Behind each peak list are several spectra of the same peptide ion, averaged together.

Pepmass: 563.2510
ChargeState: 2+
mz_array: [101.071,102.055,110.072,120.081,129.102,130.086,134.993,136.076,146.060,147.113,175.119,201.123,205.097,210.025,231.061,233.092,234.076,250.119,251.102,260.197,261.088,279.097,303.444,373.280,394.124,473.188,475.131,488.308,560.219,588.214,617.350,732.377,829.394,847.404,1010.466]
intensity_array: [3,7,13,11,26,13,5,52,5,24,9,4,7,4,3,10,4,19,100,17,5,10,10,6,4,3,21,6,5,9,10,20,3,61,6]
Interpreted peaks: 147.113 is y1 | 260.197 is y2 | 373.280 is y3 | 488.308 is y4 | 617.350 is y5 | 732.377 is y6 | 847.404 is y7 | 1010.466 is y8 | 279.097 is b2 | 394.124 is b3 | 129.102 is y1-H2O | 130.086 is y1-NH3 | 829.394 is y7-H2O | 261.088 is b2-H2O | 251.102 is a2 | 231.061 is int(DD) | 473.188 is int(DEDI) | 475.131 is int(DDED) | 102.055 is Imm-E | 136.076 is Imm-Y
Possible identities:
  N(deam)YDDEDILK: firm, 99%
Calculated monoisotopic mass: 1124.4873 Da
Order not shown by the fragments: none

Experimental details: The sample analysed here came from Escherichia coli. MS2 fragmentation method: HCD.